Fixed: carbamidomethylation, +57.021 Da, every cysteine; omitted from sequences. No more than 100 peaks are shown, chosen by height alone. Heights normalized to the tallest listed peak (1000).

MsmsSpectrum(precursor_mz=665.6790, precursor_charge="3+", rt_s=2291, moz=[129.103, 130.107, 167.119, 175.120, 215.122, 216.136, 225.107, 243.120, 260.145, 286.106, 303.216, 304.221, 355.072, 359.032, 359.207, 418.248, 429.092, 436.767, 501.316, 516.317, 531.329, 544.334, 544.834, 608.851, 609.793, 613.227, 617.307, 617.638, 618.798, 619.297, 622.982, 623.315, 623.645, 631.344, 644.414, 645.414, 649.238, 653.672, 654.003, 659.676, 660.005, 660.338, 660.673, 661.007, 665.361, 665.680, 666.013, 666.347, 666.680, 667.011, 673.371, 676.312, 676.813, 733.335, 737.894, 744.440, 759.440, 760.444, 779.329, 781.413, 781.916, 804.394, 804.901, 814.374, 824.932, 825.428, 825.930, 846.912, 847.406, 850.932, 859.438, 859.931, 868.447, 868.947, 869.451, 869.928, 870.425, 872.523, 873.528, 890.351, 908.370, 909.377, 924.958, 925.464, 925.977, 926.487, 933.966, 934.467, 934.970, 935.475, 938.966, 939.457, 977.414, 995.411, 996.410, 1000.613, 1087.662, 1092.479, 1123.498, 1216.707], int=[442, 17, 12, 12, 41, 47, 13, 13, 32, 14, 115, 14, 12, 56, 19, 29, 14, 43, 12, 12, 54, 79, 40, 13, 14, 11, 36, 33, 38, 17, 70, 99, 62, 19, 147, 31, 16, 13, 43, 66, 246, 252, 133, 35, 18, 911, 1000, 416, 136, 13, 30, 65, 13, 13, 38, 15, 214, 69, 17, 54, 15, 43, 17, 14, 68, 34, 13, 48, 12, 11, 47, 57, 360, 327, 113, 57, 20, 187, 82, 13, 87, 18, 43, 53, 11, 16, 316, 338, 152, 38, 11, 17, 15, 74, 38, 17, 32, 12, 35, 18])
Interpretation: KMSSSEEESKIDLLDRK
Probability: 99%
Mods: none; Chemical formula: C82H143N23O32S; Explained intensity: 92%; Bonds covered: 16 of 16; Protein: Tyrosine--tRNA ligase, cytoplasmic (YARS1, P54577); Neutral mass: 1994.015 Da; Order not shown by the fragments: none
Assignments: 129.103 y1-H2O; 130.107 y1-H2O isotope; 216.136 internal SK; 243.120 b2-NH3; 260.145 b2; 303.216 y2; 304.221 y2 isotope; 418.248 y3; 436.767 y7++; 531.329 y4; 544.334 y9++; 544.834 y9++ isotope; 608.851 y10++; 609.793 b11-H2O++; 618.798 b11++; 619.297 b11++ isotope; 622.982 y16+++; 623.315 y16+++ isotope; 623.645 y16+++ 2nd isotope; 644.414 y5; 645.414 y5 isotope; 659.676 p-H2O+++; 660.005 p-NH3+++; 660.338 p-NH3+++ isotope; 660.673 p-NH3+++ 2nd isotope; 661.007 p-NH3+++ 3rd isotope; 665.680 p+++; 666.013 p+++ isotope; 666.347 p+++ 2nd isotope; 666.680 p+++ 3rd isotope; 673.371 y11++; 676.312 b12++; 676.813 b12++ isotope; 737.894 y12++; 759.440 y6; 760.444 y6 isotope; 779.329 b7; 781.413 y13++; 781.916 y13++ isotope; 824.932 y14++; 825.428 y14++ isotope; 825.930 y14++ 2nd isotope; 846.912 b15++; 859.438 y15-H2O++; 859.931 y15-NH3++; 868.447 y15++; 868.947 y15++ isotope; 869.451 y15++ 2nd isotope; 872.523 y7; 873.528 y7 isotope; 890.351 b8-H2O; 908.370 b8; 909.377 b8 isotope; 924.958 b16++; 925.464 b16++ isotope; 933.966 y16++; 934.467 y16++ isotope; 934.970 y16++ 2nd isotope; 935.475 y16++ 3rd isotope; 995.411 b9; 996.410 b9 isotope; 1000.613 y8; 1087.662 y9; 1123.498 b10; 1216.707 y10

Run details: In terms of species, the sample is from Homo sapiens. Note that fragmentation was by HCD.